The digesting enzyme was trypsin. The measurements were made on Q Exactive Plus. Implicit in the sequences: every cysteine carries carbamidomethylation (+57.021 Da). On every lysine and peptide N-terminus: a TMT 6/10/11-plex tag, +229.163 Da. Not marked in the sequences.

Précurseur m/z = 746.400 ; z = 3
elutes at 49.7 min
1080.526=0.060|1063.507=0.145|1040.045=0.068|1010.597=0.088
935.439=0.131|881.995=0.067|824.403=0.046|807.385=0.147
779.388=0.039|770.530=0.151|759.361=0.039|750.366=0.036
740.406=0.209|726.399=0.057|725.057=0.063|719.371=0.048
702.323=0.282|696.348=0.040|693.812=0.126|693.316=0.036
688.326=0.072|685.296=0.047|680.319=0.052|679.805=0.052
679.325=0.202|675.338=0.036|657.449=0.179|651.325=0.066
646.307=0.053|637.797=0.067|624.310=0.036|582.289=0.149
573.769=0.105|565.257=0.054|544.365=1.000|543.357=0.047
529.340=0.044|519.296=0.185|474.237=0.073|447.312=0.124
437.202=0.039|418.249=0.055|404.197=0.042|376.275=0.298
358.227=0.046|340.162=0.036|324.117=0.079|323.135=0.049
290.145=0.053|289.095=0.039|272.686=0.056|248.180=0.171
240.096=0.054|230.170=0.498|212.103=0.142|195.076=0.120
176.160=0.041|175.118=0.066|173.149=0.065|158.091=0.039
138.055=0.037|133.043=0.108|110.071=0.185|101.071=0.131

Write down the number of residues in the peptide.
Residues: 15.

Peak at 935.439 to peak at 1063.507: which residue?
A difference of 128.068 is observed; it matches glutamine (Q), residue mass 128.059.

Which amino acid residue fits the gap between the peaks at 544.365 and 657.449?
The gap amounts to 113.084; the matching residue is leucine or isoleucine (L/I) at residue mass 113.084.

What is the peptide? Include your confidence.
1. STTCQQQM(ox)QELLPAK (prob. 0.90)

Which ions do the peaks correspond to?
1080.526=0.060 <?>|1063.507=0.145 <b7>|1040.045=0.068 <?>|1010.597=0.088 <y7-NH3>
935.439=0.131 <b6>|881.995=0.067 <?>|824.403=0.046 <?>|807.385=0.147 <b5>
779.388=0.039 <a5>|770.530=0.151 <y5>|759.361=0.039 <?>|750.366=0.036 <?>
740.406=0.209 <?>|726.399=0.057 <?>|725.057=0.063 <precursor-CH4SO³⁺>|719.371=0.048 <?>
702.323=0.282 <?>|696.348=0.040 <?>|693.812=0.126 <?>|693.316=0.036 <?>
688.326=0.072 <?>|685.296=0.047 <?>|680.319=0.052 <?>|679.805=0.052 <?>
679.325=0.202 <b4>|675.338=0.036 <?>|657.449=0.179 <y4>|651.325=0.066 <?>
646.307=0.053 <?>|637.797=0.067 <?>|624.310=0.036 <?>|582.289=0.149 <?>
573.769=0.105 <?>|565.257=0.054 <?>|544.365=1.000 <y3>|543.357=0.047 <?>
529.340=0.044 <?>|519.296=0.185 <b3>|474.237=0.073 <?>|447.312=0.124 <y2>
437.202=0.039 <?>|418.249=0.055 <b2>|404.197=0.042 <?>|376.275=0.298 <y1>
358.227=0.046 <?>|340.162=0.036 <?>|324.117=0.079 <?>|323.135=0.049 <?>
290.145=0.053 <?>|289.095=0.039 <?>|272.686=0.056 <y3²⁺>|248.180=0.171 <?>
240.096=0.054 <?>|230.170=0.498 <cleaved tag>|212.103=0.142 <?>|195.076=0.120 <?>
176.160=0.041 <?>|175.118=0.066 <?>|173.149=0.065 <?>|158.091=0.039 <?>
138.055=0.037 <?>|133.043=0.108 <C(cam) immonium>|110.071=0.185 <?>|101.071=0.131 <Q immonium>

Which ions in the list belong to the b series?
b2, b3, b4, b5, b6 and b7.

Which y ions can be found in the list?
y1, y2, y3, y4 and y5.

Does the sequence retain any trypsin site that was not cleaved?
None.